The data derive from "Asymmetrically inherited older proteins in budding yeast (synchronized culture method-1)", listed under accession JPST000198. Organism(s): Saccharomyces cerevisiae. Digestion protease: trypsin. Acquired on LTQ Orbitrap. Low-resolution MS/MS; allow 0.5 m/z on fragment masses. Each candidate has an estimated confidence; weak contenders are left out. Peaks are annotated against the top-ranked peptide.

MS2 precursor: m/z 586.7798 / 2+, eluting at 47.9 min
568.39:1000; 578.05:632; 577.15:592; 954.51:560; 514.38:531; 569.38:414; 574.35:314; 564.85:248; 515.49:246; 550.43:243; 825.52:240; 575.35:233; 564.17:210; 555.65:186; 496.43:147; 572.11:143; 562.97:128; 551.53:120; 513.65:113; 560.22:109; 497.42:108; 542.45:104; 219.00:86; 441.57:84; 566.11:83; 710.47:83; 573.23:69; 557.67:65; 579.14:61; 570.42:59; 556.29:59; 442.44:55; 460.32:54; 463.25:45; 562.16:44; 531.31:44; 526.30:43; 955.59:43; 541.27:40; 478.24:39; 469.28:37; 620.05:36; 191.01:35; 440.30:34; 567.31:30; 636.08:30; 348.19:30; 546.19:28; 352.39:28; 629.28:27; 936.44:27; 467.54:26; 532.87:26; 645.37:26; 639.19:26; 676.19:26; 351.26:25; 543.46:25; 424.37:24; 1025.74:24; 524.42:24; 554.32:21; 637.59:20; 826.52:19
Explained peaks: 710.47 y6; 825.52 y7; 954.51 y8; 513.65 y9²⁺; 219.00 b2; 348.19 b3; 463.25 b4; 936.44 y8-H2O; 560.22 b5-H2O; 191.01 a2; 826.52 y7 M+1; 955.59 y8 M+1
Likeliest peptide: FAEDDQNSLK[Label:13C(6)]
Reliability: 0.98
Next best: none
Molecular formula: C43[13C]6H75N13O20; Monoisotopic mass: 1171.5453 Da; Intensity explained: 17%; Bond coverage: 4 of 9; Organism: Saccharomyces cerevisiae; Precursor neutral mass: 1171.545 Da; Residues the ladder does not order: D5-K10